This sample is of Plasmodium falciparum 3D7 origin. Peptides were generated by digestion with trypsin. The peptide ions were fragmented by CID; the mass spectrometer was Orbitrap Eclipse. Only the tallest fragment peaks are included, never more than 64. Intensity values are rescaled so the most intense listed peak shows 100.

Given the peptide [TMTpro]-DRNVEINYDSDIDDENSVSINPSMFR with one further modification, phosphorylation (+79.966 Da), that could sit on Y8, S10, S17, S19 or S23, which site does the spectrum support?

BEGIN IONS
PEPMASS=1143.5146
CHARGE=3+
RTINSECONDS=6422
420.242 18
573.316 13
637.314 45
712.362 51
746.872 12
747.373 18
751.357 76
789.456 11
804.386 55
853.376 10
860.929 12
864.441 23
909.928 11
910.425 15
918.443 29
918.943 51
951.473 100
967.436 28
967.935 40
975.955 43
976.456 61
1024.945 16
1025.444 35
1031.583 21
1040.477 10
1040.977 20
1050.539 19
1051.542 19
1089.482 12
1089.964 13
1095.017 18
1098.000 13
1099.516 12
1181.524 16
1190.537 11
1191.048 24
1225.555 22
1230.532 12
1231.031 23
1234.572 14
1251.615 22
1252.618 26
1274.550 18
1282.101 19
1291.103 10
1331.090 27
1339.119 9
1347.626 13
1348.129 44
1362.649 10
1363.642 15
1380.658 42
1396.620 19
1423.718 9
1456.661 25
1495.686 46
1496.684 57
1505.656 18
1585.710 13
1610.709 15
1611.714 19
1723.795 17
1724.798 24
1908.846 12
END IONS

Checked against b9++ at 712.362 and b9 at 1423.718: S10 fits, no fit for Y8. Agreement with b13++ at 967.436, y12 at 1380.658 and y13 at 1495.686 is found for S10 but not for S17. For y8 at 951.473, y12 at 1380.658 and y13 at 1495.686, S10 gives a match and placement on S19 gives none. So it is S10: [TMTpro]-DRNVEINYDS[Phospho]DIDDENSVSINPSMFR.

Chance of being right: 99%
Fragment annotation: 420.242 b1; 573.316 b7++; 637.314 y5; 712.362 b9++; 746.872 b10-H3PO4++; 747.373 b10-H3PO4++ isotope; 751.357 y6; 789.456 b4; 804.386 b11-H3PO4++; 853.376 b11++; 860.929 b12-H3PO4++; 864.441 y7; 918.443 b13-H3PO4++; 918.943 b13-H3PO4++ isotope; 951.473 y8; 967.436 b13++; 967.935 b13++ isotope; 975.955 b14-H3PO4++; 976.456 b14-H3PO4++ isotope; 1024.945 b14++; 1025.444 b14++ isotope; 1031.583 b6; 1040.477 b15-H3PO4++; 1040.977 b15-H3PO4++ isotope; 1050.539 y9; 1051.542 y9 isotope; 1230.532 b18-H2O++; 1231.031 b18-NH3++; 1251.615 y11; 1252.618 y11 isotope; 1274.550 b19-NH3++; 1331.090 b20-NH3++; 1347.626 b21-H3PO4++; 1362.649 y12-H2O; 1363.642 y12-NH3; 1380.658 y12; 1396.620 b21++; 1423.718 b9; 1495.686 y13; 1496.684 y13 isotope; 1610.709 y14; 1611.714 y14 isotope; 1723.795 y15; 1724.798 y15 isotope